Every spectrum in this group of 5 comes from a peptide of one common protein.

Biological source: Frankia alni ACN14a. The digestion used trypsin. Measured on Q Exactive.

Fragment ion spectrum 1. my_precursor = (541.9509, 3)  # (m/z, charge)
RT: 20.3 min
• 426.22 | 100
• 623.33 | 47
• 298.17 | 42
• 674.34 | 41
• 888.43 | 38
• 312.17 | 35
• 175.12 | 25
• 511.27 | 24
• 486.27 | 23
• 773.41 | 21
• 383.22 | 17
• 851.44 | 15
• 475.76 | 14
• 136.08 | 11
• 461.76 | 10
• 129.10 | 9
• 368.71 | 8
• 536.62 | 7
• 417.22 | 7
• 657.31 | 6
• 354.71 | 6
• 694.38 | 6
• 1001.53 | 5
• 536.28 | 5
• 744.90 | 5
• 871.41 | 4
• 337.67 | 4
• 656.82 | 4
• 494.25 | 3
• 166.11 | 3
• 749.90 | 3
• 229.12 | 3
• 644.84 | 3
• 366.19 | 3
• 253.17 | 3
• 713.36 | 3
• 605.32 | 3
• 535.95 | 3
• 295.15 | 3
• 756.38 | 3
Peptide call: LRTDHLDVYQAHR (99%)
Peak assignments: 426.22: b7^2, 623.33: b5, 674.34: y5, 888.43: y7, 312.17: b5^2, 175.12: y1, 511.27: y4, 486.27: b4, 773.41: y6, 383.22: y3, 851.44: b7, 475.76: b8^2, 136.08: Y immonium, 368.71: b6^2, 417.22: b7-H2O^2, 657.31: y5-NH3, 1001.53: y8, 871.41: y7-NH3, 337.67: y5^2, 494.25: y4-NH3, 229.12: int(LD), 366.19: y3-NH3, 253.17: b2-NH3, 605.32: b5-H2O, 535.95: parent-H2O^3, 295.15: y2-NH3, 756.38: y6-NH3

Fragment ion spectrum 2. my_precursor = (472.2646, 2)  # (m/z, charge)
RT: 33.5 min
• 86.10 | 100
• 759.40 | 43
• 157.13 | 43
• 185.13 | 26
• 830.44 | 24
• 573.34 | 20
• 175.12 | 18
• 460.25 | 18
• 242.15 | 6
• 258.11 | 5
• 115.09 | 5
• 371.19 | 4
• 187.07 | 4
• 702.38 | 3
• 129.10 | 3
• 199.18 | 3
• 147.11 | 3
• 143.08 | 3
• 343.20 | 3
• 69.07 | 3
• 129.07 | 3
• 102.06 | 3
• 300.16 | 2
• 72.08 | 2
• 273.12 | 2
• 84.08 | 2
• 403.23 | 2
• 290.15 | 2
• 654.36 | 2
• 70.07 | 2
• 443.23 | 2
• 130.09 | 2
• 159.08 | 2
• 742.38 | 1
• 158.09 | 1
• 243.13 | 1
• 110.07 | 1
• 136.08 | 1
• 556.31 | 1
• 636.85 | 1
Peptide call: IAGELGLDR (99%)
Peak assignments: 86.10: L/I immonium, 759.40: y7, 157.13: a2, 185.13: b2, 830.44: y8, 573.34: y5, 175.12: y1, 460.25: y4, 242.15: b3, 258.11: int(AGE), 371.19: b4, 187.07: int(GE), 702.38: y6, 343.20: a4, 129.07: int(AG), 102.06: E immonium, 300.16: int(GEL), 273.12: y2-NH3, 403.23: y3, 290.15: y2, 443.23: y4-NH3, 159.08: int(GE-CO), 742.38: y7-NH3, 158.09: y1-NH3, 243.13: int(EL), 556.31: y5-NH3

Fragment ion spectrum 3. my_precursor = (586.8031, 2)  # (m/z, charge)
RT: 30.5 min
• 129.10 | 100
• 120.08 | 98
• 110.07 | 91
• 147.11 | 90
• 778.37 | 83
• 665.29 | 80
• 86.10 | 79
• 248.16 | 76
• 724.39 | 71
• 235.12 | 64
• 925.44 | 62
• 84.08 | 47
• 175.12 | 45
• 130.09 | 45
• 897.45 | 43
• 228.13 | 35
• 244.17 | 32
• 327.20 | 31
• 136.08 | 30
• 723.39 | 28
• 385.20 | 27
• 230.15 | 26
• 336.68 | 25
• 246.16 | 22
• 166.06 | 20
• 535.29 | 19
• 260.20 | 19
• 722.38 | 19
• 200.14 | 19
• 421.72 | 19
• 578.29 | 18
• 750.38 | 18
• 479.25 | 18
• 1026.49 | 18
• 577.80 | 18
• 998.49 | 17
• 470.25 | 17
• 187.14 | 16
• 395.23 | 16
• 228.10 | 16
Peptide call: RESYELFTK (99%)
Peak assignments: 129.10: y1-H2O, 120.08: F immonium, 147.11: y1, 778.37: b6, 665.29: b5, 86.10: L/I immonium, 248.16: y2, 925.44: b7, 84.08: K-NH3 immonium, 130.09: y1-NH3, 897.45: a7, 136.08: Y immonium, 230.15: y2-H2O, 578.29: parent-NH3^2, 750.38: a6, 1026.49: b8, 577.80: parent-H2O^2, 998.49: a8, 395.23: y3

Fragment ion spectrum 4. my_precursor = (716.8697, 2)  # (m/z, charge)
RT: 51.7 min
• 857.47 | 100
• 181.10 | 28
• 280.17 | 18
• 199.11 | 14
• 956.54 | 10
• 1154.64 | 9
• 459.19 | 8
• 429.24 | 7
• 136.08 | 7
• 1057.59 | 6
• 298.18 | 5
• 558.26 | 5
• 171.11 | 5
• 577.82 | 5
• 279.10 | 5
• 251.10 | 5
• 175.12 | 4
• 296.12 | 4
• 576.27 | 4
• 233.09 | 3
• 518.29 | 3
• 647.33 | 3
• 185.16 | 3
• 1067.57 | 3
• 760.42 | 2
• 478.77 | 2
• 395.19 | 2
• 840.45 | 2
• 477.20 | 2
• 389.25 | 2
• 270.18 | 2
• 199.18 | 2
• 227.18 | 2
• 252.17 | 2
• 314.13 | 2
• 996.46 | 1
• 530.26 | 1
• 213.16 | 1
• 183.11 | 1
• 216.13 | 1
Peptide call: YDPTVPLEETLR (99%)
Peak assignments: 857.47: y7, 181.10: int(PT-H2O), 280.17: int(PTV-H2O), 199.11: int(PT), 956.54: y8, 1154.64: y10, 459.19: b4-H2O, 429.24: y7^2, 136.08: Y immonium, 1057.59: y9, 298.18: int(PTV), 558.26: b5-H2O, 171.11: int(PT-CO), 577.82: y10^2, 279.10: b2, 251.10: a2, 175.12: y1, 296.12: int(DPT-H2O), 576.27: b5, 518.29: y4, 647.33: y5, 760.42: y6, 478.77: y8^2, 840.45: y7-NH3, 477.20: b4, 389.25: y3, 314.13: int(DPT)

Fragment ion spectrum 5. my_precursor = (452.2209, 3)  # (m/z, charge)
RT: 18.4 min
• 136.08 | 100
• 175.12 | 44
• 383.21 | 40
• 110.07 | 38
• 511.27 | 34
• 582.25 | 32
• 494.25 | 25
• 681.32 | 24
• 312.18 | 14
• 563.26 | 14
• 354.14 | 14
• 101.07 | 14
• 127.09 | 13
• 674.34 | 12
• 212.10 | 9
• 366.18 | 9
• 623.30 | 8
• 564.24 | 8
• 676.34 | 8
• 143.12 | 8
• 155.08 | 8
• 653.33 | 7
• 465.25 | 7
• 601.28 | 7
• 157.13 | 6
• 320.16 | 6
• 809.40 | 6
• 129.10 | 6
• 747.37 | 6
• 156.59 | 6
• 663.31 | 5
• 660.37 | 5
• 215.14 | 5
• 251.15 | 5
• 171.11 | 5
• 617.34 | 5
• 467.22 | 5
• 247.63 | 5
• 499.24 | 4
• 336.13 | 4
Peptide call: TDHLDVYQAHR (99%)
Peak assignments: 136.08: Y immonium, 175.12: y1, 383.21: y3, 110.07: H immonium, 511.27: y4, 582.25: b5, 494.25: y4-NH3, 681.32: b6, 312.18: y2, 354.14: b3, 101.07: Q immonium, 674.34: y5, 366.18: int(DHL), 564.24: b5-H2O, 653.33: a6, 465.25: int(HLDV), 156.59: y2^2, 663.31: b6-H2O, 251.15: int(HL), 467.22: b4, 247.63: y4-NH3^2, 336.13: b3-H2O

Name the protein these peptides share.
Potassium channel beta chain (FRAAL5130, Q0RFH3).

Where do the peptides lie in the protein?
RESYELFTK (72-80), LRTDHLDVYQAHR (110-122), TDHLDVYQAHR (112-122), YDPTVPLEETLR (123-134), IAGELGLDR (164-172).

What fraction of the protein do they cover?
Covered: 43 of 321 residues = 13%.